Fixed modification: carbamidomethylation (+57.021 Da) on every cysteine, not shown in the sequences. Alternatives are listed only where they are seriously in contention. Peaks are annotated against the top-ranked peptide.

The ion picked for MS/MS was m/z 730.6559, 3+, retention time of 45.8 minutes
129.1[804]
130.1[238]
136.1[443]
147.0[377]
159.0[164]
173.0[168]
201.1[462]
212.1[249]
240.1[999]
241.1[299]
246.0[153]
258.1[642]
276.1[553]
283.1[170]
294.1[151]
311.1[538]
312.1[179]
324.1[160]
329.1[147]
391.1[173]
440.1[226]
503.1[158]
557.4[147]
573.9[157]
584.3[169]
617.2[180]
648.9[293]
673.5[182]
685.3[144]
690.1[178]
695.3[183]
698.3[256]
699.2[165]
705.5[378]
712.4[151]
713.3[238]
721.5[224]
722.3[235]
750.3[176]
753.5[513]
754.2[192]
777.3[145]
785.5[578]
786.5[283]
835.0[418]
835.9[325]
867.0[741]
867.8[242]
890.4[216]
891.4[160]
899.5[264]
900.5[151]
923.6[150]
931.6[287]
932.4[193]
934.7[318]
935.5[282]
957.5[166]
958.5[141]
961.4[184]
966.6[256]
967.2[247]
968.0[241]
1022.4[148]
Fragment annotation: y1 +K 147.0; y2 +E 276.1; y3 +D 391.1; y6 +PYV 750.3; y9^2 +NM(+15.99)R 584.3; y10^2 +E 648.9; y11^2 +I 705.5; y12^2 +C 785.5; y13^2 +Y 867.0; y14^2 +E 931.6; y15^2 +A 967.2; b2 +EQ 258.1; b3 +A 329.1; y1-18 129.1; b2-18 240.1; b4-18 440.1; b3-18 or b5^2 311.1; Imm-Y 136.1
Potential peptides:
1. EQAEYCIENM(+15.99)RPYVDEK (prob. 0.99)
Matched intensity: 44% | Bonds covered: 11 of 16 | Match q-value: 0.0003

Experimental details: Species of origin: Exaiptasia diaphana. The proteins were cleaved with trypsin. MS/MS on Orbitrap Fusion Lumos, fragmentation by HCD. Fragment masses are of low resolution, good to about 0.5 m/z.